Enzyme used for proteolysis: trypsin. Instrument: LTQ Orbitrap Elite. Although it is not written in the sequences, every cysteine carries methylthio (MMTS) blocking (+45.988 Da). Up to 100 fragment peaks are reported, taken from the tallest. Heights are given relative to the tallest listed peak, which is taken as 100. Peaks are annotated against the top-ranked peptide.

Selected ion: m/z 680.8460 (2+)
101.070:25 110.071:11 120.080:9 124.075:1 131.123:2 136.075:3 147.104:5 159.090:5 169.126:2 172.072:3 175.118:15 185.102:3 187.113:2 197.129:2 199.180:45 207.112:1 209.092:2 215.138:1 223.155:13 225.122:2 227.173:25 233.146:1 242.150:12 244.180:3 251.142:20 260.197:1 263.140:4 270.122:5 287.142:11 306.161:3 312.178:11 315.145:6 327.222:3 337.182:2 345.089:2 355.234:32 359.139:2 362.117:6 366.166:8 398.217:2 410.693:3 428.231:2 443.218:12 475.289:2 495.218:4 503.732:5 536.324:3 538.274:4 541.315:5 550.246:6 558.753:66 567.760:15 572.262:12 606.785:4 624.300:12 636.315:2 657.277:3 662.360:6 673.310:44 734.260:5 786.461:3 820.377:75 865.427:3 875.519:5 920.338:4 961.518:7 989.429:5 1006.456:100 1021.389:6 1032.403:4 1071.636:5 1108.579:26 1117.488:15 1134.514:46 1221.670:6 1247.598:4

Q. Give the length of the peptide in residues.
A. Residues: 10.

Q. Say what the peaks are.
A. 175.118 (y1 +R) | 312.178 (y2 +H) | 443.218 (y3 +M) | 572.262 (y4 +E) | 673.310 (y5 +T) | 820.377 (y6 +F) | 410.693 (y6 2+) | 1006.456 (y7 +W) | 503.732 (y7 2+) | 1134.514 (y8 +Q) | 567.760 (y8 2+) | 1247.598 (y9 +L) | 624.300 (y9 2+) | 227.173 (b2 +LL) | 355.234 (b3 +Q) | 541.315 (b4 +W) | 989.429 (y7-NH3) | 495.218 (y7-NH3 2+) | 1117.488 (y8-NH3) | 558.753 (y8-H2O 2+) | 199.180 (a2) | 242.150 (int(LQ)) | 315.145 (int(QW)) | 428.231 (int(LQW)) | 101.070 (imm Q) | 110.071 (imm H) | 120.080 (imm F) | 159.090 (imm W)

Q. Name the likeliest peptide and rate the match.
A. LLQWFTEMHR - 0.99

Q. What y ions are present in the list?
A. y1, y2, y3, y4, y5, y6, y7, y8 and y9.

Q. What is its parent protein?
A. HTH_48 domain-containing protein (A0A183FYI1), residues 55 to 64 (not unique: other genes encoding it, 1).

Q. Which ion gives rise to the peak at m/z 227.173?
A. m/z 227.173 represents b2, namely the first 2 residues (LL), charge 1+.

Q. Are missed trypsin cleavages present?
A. It has none.